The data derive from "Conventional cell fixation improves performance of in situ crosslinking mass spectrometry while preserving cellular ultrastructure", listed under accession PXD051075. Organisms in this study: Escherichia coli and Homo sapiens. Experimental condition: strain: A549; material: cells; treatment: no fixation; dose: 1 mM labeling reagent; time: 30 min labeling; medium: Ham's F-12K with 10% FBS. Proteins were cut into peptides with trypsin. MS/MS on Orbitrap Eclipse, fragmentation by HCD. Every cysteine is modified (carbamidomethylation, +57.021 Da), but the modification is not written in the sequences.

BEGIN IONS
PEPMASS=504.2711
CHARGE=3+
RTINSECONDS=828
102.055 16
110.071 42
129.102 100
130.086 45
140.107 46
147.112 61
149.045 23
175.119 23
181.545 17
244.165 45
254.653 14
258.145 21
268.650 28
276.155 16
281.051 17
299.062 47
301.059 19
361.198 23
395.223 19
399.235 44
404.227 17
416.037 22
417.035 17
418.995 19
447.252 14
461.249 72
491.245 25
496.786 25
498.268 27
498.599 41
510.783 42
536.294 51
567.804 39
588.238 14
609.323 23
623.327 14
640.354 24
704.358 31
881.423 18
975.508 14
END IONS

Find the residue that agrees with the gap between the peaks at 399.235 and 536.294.
The step is 137.059; histidine (H) has residue mass 137.059 and matches it.

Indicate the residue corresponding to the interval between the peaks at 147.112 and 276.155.
The match is glutamate (E): gap 129.043, residue mass 129.043.

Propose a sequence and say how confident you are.
- RLEHSK(prop)NVNTEK (fairly confident)

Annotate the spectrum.
* 147.11 = y1
* 276.16 = y2
* 491.25 = y4
* 704.36 = y6
* 975.51 = y8
* 399.24 = b3
* 536.29 = b4
* 268.65 = b4^2+
* 623.33 = b5
* 404.23 = b6^2+
* 461.25 = b7^2+
* 510.78 = b8^2+
* 567.80 = b9^2+
* 129.10 = y1-H2O
* 130.09 = y1-NH3
* 258.15 = y2-H2O
* 395.22 = b6-H2O^2+
* 609.32 = b10-H2O^2+
* 498.27 = prec-H2O^3+
* 498.60 = prec-NH3^3+
* 102.06 = imm. E
* 110.07 = imm. H

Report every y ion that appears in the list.
y1, y2, y4, y6 and y8.

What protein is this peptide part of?
Eukaryotic translation initiation factor 5B (EIF5B, O60841, Homo sapiens), residues 617 to 628.

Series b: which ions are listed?
b3, b4, b5, b6, b7, b8 and b9.